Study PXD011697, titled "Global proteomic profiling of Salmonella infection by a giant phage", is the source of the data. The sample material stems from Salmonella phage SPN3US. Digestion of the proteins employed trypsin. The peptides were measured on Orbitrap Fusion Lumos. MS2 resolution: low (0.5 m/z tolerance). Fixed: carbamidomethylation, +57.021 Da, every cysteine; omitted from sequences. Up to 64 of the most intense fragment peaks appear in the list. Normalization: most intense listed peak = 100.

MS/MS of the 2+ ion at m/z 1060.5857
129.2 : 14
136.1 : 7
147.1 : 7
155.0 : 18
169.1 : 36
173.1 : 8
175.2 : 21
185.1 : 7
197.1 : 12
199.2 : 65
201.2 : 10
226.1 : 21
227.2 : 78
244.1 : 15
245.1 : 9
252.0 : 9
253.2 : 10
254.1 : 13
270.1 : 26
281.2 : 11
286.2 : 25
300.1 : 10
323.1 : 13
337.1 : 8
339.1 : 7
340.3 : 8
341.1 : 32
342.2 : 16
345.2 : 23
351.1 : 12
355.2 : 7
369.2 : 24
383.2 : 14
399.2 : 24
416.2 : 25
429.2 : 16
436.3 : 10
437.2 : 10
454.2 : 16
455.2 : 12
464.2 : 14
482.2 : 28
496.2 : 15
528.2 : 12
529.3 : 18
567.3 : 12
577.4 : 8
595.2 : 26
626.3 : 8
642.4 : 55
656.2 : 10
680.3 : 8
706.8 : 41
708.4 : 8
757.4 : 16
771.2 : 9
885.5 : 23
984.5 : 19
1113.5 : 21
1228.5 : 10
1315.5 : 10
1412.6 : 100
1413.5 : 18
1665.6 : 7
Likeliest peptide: ILIDGPVPSDEVQDLLAGIR
How sure: secure, 99%
Modifications: none; Formula: C94H158N24O31; Calculated mass: 2119.1525 Da; Intensity explained: 52%; Backbone bonds with an ion: 15 of 19; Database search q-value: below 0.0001; Protein match: Uncharacterized protein (SPN3US_0109, G5DEK2); Position in protein: 84-103; Stretches of unproven order: G5-V7, G18-I19
Marked peaks:
mz,ion
175.2,y(1)
199.2,a(2)
227.2,b(2)
270.1,y(2)-H2O
340.3,b(3)
345.2,y(3)
399.2,y(4)-NH3
416.2,y(4)
437.2,b(4)-H2O
455.2,b(4)
529.3,y(5)
642.4,y(6)
706.8,y(13)(2+)
708.4,b(7)
757.4,y(7)
885.5,y(8)
984.5,y(9)
1113.5,y(10)
1228.5,y(11)
1315.5,y(12)
1412.6,y(13)
1413.5,y(13) M+1